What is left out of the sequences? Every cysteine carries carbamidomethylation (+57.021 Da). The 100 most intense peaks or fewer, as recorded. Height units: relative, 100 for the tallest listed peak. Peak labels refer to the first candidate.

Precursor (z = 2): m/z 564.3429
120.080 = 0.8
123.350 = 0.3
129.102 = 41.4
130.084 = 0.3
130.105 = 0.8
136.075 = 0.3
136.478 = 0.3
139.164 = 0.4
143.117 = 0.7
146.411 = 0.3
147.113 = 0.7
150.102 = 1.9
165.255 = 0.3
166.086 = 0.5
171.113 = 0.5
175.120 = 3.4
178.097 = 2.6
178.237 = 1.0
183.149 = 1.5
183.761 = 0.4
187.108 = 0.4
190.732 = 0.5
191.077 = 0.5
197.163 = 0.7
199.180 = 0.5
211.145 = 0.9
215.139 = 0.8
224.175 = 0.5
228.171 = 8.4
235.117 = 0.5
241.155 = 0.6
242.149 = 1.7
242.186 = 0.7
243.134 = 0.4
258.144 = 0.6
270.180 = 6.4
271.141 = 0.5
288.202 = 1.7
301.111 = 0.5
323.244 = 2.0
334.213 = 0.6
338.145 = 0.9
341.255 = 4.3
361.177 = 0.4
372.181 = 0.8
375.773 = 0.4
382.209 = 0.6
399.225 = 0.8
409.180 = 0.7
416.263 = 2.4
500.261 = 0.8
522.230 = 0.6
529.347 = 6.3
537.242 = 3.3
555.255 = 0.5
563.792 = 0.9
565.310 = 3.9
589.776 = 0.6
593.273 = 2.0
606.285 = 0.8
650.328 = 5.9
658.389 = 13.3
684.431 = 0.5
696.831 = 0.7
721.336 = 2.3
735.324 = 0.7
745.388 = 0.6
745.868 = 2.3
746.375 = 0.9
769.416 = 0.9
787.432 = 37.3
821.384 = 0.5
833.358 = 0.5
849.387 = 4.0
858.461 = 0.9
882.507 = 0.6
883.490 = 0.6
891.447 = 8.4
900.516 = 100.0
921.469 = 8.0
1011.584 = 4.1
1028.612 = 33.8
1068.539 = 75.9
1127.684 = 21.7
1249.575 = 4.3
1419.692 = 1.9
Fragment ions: 900.516 [y7], 787.432 [y6], 1028.612 [y8], 1127.684 [prec], 658.389 [y5], 228.171 [b2], 529.347 [y4], 341.255 [b3], 1011.584 [y8-NH3], 175.120 [y1], 416.263 [y3], 323.244 [b3-H2O], 242.149 [internal LQ], 288.202 [y2], 211.145 [b2-NH3], 769.416 [y6-H2O], 215.139 [internal LE-CO], 242.186 [internal KL], 883.490 [y7-NH3], 882.507 [y7-H2O], 243.134 [internal LE]
Proposed peptide: VKLEELQLR, near certain, 99%
Formula: C50H90N14O15
Calculated monoisotopic mass: 1126.6710 Da
Precursor error: +0.2 ppm
Observed mass: 1126.671 Da

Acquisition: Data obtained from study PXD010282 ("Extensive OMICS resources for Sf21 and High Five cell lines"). The study's record names Spodoptera frugiperda and Trichoplusia ni. Conditions of this sample: strain: High Five; material: cells; extract: tryptic peptides, high pH reversed-phase prefractionated; method: MaxQuant Andromeda peak list, HCD FTMS. Proteolysis was carried out with trypsin. These are deconvoluted peaks, so an ion of higher charge, the precursor included, can appear at its 1+ m/z.